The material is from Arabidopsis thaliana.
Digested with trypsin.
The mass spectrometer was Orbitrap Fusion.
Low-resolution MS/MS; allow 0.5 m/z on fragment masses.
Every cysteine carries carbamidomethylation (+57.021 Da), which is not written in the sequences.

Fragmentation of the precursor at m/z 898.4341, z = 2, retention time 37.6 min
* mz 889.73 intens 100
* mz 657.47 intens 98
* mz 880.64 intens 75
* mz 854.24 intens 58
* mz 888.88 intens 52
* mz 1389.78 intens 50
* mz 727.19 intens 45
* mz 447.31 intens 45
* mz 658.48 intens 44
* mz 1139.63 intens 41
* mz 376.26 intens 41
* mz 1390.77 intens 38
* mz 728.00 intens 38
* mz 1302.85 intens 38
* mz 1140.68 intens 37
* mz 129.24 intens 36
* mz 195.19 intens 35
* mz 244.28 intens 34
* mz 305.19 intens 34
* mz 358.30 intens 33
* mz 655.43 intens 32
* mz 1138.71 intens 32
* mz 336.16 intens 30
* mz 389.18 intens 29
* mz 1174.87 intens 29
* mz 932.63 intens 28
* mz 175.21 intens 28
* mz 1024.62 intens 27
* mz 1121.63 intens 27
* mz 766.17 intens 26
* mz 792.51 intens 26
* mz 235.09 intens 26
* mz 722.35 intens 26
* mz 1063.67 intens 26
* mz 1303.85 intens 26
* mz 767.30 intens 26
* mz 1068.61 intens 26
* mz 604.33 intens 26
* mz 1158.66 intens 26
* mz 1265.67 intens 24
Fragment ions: 129.24 (y1-H2O); 235.09 (b2); 305.19 (y3); 336.16 (b3); 358.30 (y4-H2O); 376.26 (y4); 389.18 (b4-H2O); 447.31 (y5); 604.33 (b7-H2O); 657.47 (y7); 658.48 (y7 iso1); 722.35 (a8); 889.73 (prec-H2O²⁺); 932.63 (y9); 1121.63 (b11-H2O); 1139.63 (b11); 1140.68 (b11 iso1); 1174.87 (y11); 1302.85 (y13); 1303.85 (y13 iso1); 1389.78 (y14); 1390.77 (y14 iso1)
ID: SM(+15.99)TASGAQNQFPIAAASK - 0.99
Elemental formula: C75H122N22O27S; Monoisotopic mass: 1794.8570 Da; Explained intensity: 58%; Cleavages seen: 10 of 17; Measured neutral mass: 1794.854 Da